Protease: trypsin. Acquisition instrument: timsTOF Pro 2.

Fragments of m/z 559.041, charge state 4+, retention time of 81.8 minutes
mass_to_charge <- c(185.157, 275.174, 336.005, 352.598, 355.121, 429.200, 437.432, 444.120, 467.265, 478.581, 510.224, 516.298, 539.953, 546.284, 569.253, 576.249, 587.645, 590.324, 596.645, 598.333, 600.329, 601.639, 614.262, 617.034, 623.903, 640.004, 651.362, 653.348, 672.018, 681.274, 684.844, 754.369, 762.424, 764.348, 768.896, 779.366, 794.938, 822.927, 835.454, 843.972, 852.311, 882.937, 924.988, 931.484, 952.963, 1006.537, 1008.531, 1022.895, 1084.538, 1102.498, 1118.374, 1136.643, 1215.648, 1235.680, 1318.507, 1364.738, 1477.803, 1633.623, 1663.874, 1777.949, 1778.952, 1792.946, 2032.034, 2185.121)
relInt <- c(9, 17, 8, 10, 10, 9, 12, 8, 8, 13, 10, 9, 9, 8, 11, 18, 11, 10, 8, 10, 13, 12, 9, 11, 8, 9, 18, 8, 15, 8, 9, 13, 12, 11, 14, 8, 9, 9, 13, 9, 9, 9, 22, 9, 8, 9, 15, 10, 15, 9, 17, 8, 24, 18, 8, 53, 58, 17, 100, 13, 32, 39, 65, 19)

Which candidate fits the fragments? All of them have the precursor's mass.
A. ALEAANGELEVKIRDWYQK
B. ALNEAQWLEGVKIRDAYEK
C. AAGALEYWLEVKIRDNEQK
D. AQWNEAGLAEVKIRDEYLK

A, sequence ALEAANGELEVKIRDWYQK.

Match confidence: confident, 99%
Fragment ions:
  1663.87 y13
  2032.03 y17-17
  1477.80 y11
  1364.74 y10
  924.99 y15^2
  1235.68 y9
  275.17 y2
  1008.53 y7
  1777.95 y14
  794.94 y12-18^2
  429.20 internal GELE
  1136.64 y8